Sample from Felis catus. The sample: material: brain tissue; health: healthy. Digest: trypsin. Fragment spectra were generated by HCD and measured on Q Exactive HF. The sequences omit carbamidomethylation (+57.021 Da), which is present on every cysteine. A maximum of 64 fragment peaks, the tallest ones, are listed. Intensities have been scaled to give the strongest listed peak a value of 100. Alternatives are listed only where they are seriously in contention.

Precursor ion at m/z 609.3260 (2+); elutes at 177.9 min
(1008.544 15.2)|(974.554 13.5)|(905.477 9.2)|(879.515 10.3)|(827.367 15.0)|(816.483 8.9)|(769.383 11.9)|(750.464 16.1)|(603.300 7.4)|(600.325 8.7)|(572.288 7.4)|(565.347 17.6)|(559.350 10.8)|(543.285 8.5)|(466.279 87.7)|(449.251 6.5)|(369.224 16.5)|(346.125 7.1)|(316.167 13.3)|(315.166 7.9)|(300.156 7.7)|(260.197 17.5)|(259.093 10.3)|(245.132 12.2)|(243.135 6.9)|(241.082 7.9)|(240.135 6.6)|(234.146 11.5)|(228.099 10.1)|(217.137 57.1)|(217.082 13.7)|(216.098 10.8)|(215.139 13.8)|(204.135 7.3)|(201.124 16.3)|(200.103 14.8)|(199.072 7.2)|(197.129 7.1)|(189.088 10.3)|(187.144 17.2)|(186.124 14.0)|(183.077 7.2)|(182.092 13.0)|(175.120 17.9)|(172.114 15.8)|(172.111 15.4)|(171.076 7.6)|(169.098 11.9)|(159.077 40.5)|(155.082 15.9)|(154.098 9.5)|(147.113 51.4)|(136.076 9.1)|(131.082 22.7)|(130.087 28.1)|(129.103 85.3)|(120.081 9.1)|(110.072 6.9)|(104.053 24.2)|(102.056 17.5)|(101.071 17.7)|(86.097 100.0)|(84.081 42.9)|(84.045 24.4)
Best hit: QALTNMGEILK
Assignment confidence: confident
Molecular formula: C52H92N14O17S | Calculated monoisotopic mass: 1216.6486 Da | Error: -9.1 ppm | Share of listed intensity explained: 44% | Backbone bonds with an ion: 5 of 10 | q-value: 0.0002 | Organism: Felis catus | Measured neutral mass: 1216.637 Da | Order taken from the database: Q1-A2, T4-M6, G7-I9
Peak assignments: 84.045 = Imm-E-H2O, 84.081 = Imm-K-NH3, 86.097 = Imm-L/I, 101.071 = a1, 102.056 = Imm-E, 104.053 = Imm-M, 129.103 = y1-H2O, 130.087 = y1-NH3, 147.113 = y1, 172.111 = a2, 182.092 = b2-H2O, 183.077 = b2-NH3, 200.103 = b2, 260.197 = y2, 300.156 = GEI internal, 559.350 = y5, 600.325 = precursor-H2O(2+), 827.367 = b8-H2O, 905.477 = y8